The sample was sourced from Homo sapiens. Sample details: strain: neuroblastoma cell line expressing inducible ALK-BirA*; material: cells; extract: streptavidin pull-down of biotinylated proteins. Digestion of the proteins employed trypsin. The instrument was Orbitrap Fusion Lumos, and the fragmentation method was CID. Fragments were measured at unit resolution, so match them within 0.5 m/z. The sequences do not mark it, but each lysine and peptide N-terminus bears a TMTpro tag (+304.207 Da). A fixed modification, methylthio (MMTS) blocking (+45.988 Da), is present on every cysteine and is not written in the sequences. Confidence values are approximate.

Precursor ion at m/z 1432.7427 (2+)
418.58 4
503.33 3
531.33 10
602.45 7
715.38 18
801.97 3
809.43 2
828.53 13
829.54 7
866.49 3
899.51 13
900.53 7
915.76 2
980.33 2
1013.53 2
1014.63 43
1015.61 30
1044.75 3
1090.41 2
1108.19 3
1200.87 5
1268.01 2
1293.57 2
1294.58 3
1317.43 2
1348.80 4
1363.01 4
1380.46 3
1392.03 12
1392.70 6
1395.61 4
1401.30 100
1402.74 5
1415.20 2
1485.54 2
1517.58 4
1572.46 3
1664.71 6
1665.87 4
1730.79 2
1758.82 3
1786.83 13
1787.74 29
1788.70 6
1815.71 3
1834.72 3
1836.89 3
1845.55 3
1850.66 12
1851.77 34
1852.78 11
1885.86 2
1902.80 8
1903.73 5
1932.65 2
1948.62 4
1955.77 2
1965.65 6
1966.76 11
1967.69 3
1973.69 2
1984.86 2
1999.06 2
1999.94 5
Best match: LIALLAN(deam)GEFHSGEQLGETLGM(ox)SR
Confidence: 98%
PTMs: deamidation on N7 and oxidation on M22 | Elemental formula: C118[13C]7H203N31[15N]2O41S
What each peak is: 503.33 -> a2; 531.33 -> b2; 602.45 -> b3; 715.38 -> b4; 809.43 -> y7; 828.53 -> b5; 829.54 -> b5 13C; 866.49 -> y8; 899.51 -> b6; 900.53 -> b6 13C; 1014.63 -> b7; 1015.61 -> b7 13C; 1090.41 -> y10-NH3; 1293.57 -> y12; 1380.46 -> y13; 1517.58 -> y14; 1664.71 -> y15; 1665.87 -> y15 13C; 1850.66 -> y17; 1885.86 -> b15; 1965.65 -> y18; 1999.06 -> b16